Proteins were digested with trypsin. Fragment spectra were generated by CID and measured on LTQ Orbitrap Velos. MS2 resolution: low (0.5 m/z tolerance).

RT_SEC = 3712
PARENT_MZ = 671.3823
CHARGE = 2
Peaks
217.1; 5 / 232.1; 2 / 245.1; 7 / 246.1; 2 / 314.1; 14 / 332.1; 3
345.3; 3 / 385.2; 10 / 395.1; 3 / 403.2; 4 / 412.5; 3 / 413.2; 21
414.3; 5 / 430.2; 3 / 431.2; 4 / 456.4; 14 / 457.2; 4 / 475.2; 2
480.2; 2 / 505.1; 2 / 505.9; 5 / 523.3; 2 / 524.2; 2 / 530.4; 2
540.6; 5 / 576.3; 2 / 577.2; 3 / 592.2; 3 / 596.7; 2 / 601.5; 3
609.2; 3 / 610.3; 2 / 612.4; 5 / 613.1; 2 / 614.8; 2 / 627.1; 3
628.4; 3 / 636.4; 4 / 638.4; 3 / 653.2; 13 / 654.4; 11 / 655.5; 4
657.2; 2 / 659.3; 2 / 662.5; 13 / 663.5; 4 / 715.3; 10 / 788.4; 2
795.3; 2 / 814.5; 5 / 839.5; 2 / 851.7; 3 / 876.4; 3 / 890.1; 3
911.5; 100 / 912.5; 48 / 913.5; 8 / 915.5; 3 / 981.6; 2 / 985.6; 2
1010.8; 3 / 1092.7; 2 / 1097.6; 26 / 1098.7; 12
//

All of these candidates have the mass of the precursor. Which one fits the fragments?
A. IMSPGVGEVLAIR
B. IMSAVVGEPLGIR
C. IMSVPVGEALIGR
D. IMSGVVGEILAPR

Answer: C

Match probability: 99%
Labelled peaks: {"y2": 232.1, "y3": 345.3, "y7": 715.3, "y8": 814.5, "y9": 911.5, "y9(2+)": 456.4, "y10(2+)": 505.9, "y11": 1097.6, "y12(2+)": 614.8, "b2": 245.1, "b3": 332.1, "b4": 431.2, "b3-H2O": 314.1, "b4-H2O": 413.2, "b8-H2O": 795.3, "a2": 217.1, "a4": 403.2, "precursor-H2O(2+)": 662.5, "b4-H2O 13C": 414.3, "y9 13C": 912.5, "y11 13C": 1098.7}